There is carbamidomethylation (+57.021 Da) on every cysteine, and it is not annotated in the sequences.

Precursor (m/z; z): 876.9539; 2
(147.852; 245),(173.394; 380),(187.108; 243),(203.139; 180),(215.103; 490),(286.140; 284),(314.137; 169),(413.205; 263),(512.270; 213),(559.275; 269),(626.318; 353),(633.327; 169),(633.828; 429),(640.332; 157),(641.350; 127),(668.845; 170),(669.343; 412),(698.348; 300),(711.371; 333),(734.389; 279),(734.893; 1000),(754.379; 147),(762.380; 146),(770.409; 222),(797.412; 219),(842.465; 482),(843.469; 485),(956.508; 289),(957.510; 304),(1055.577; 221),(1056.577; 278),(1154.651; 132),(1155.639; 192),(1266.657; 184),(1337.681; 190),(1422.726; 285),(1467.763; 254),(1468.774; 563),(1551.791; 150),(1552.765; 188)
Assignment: DVAPSEVVNPGDKIEAL (99%)
Mods: none; Formula: C76H125N19O28; Error: -0.5 ppm; Backbone bonds with an ion: 8 of 16; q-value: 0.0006; Observed mass: 1751.893 Da; Specificity: one end was not made by the enzyme
Assignments:
ion	m/z
a2	187.108
y2	203.139
b2	215.103
b3	286.140
int. PSE	314.137
int. PSEV	413.205
int. PSEVV	512.270
int. PSEVVN	626.318
y12-17(2+)	633.828
int. PGDKIE	640.332
b7	698.348
b14(2+)	711.371
y14(2+)	734.389
b8	797.412
y8	842.465
y8+i	843.469
y9	956.508
y9+i	957.510
y10	1055.577
y10+i	1056.577
y11	1154.651
y12-17	1266.657
y14	1467.763

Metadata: Origin (species): Ferrimicrobium acidiphilum DSM 19497. Recorded for this sample: run type: fraction series; strain: DSM 19497; material: cells; fraction: basic reverse phase fraction 05. Digestion protease: trypsin. Measured on Orbitrap Fusion (HCD).